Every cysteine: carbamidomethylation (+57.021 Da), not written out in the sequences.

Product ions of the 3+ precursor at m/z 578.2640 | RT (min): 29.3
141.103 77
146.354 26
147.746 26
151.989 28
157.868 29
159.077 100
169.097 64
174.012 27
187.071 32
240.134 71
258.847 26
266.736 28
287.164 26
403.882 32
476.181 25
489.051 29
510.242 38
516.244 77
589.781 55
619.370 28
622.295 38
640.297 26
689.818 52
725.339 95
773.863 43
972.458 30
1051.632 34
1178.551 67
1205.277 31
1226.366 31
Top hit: DAPAAEPTMKRDQDST (90%)
Precursor mass error: -1.8 ppm
Intensity explained: 46%
Bonds covered: 4 of 15
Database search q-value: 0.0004
Protein match: Reticulon-like protein (LOC113497813, A0A7E5VYE6)
Protein positions: 21-36
Measured neutral mass: 1731.770 Da
Residues whose order the peaks leave open: D1-A2, A5-E6, P7-T16
Peak labels: a2 159.077 | b2 187.071 | int APA 240.134 | y14+++ 516.244 | y10++ 589.781 | y12++ 689.818 | y13++ 725.339 | y14++ 773.863 | y10 1178.551

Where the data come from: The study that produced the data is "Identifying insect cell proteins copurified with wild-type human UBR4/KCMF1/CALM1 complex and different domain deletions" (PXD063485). Sample origin: Trichoplusia ni. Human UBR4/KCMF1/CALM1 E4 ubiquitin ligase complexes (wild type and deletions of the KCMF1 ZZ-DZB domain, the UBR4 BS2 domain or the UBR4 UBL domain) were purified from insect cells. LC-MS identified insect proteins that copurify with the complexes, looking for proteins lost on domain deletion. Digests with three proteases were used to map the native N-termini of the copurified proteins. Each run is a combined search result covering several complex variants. Cleavage enzyme: Asp-N. Acquisition: HCD on Orbitrap Exploris 480.